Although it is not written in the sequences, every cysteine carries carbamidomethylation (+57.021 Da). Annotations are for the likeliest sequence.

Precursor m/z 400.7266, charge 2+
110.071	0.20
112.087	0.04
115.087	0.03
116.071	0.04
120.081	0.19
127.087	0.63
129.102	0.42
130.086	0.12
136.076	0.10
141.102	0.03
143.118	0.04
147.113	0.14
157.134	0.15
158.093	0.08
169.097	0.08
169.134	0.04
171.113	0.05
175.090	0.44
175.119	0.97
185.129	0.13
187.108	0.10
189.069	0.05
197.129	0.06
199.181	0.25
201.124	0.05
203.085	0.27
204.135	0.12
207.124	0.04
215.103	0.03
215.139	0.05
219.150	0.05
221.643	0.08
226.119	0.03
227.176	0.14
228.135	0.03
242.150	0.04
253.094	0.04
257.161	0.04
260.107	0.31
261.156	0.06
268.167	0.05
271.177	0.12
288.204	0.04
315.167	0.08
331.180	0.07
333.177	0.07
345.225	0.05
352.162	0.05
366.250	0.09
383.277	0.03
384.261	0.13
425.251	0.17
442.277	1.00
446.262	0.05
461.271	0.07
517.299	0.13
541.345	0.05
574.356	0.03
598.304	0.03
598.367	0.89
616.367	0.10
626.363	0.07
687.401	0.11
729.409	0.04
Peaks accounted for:
175.119  y1
345.225  y3
442.277  y4
221.643  y4(2+)
541.345  y5
271.177  y5(2+)
598.367  y6
729.409  y7
203.085  b2
260.107  b3
158.093  y1-17
257.161  y2-17
425.251  y4-17
175.090  a2
141.102  int PA-28
143.118  int AV-28
169.097  int PA
169.134  int VP-28
171.113  int AV
189.069  int MG
197.129  int VP
268.167  int VPA
112.087  imm R-17
Top hit: AMGVPAVR (prob. 0.99)
Mods: none
Chemical formula: C34H61N11O9S
Monoisotopic mass: 799.4374 Da
Share of listed intensity explained: 54%
Cleavages seen: 6 of 7
Protein's organism: Dehalobacter restrictus
Observed mass: 799.439 Da
Order not fixed by the main ion series: A6-V7
Likely also present: IAVAIEGK [z=2] - y1 147.113, b2 185.129, y2 204.135, y3 333.177, y4 446.262, y5 517.299, y6 616.367, y7 687.401

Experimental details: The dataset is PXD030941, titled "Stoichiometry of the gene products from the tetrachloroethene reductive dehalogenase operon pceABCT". organism=Dehalobacter restrictus. The proteins had been digested by trypsin. The instrument in this experiment was Orbitrap Exploris 480; ions were fragmented by HCD.